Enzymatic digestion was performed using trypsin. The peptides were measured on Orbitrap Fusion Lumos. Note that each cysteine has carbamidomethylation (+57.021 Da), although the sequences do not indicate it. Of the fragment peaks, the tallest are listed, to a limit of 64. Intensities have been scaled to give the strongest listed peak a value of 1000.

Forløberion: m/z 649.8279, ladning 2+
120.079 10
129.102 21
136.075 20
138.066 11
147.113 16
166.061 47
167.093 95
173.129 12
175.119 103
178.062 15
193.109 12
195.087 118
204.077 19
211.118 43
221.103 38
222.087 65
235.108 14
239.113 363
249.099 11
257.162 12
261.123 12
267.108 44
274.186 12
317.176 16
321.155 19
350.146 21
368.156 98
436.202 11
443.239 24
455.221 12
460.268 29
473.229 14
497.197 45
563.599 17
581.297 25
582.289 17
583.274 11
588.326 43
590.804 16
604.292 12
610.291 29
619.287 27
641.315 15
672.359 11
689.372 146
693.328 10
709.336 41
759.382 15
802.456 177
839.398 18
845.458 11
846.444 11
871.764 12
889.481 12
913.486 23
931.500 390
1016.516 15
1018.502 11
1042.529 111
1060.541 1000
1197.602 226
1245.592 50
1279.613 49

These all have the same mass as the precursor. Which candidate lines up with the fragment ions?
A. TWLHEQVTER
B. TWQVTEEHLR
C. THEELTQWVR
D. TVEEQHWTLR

Choose C, THEELTQWVR. Matching b and y ions: 2 for A, 2 for B, 12 for C and 2 for D.

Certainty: near certain
Marked peaks: y8 (1060.541), y7 (931.500), b2 (239.113), y9 (1197.602), y6 (802.456), y5 (689.372), y8-H2O (1042.529), y1 (175.119), b3 (368.156), b4 (497.197), internal-HE (267.108), y4 (588.326), a2 (211.118), b2-H2O (221.103), y3 (460.268), y3-NH3 (443.239), y7-H2O (913.486), b3-H2O (350.146), precursor-NH3^2 (641.315), y2-NH3 (257.162), y2 (274.186), internal-HE-H2O (249.099)